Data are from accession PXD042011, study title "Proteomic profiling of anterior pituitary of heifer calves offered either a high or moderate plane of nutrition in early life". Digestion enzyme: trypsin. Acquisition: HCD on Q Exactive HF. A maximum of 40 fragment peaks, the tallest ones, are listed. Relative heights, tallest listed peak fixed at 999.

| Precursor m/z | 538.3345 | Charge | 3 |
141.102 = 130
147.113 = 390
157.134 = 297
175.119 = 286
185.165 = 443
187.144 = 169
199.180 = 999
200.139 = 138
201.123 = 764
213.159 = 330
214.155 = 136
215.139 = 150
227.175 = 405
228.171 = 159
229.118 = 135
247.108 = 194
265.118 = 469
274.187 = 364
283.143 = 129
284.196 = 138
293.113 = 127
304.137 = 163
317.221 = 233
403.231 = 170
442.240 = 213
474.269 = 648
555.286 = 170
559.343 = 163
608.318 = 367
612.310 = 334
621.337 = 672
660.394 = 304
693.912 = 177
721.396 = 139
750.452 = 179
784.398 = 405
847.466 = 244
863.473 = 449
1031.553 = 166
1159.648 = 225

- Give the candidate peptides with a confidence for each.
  {"ILVKKEELTLEGIK": "confident, 99%"}

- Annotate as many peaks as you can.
    147.11 y(1)
  199.18 a(2)
  227.18 b(2)
  317.22 y(3)
  559.34 y(5)
  660.39 y(6)
  693.91 y(12)^2
  750.45 y(13)^2
  1031.55 y(9)
  1159.65 y(10)
Probable second peptide in the scan: EYYFAEVR, charge 2, m/z 538.76; its peaks: y(1) 175.12, y(2) 274.19, b(2) 293.11, y(3) 403.23, y(4) 474.27, y(5) 621.34, y(6) 784.40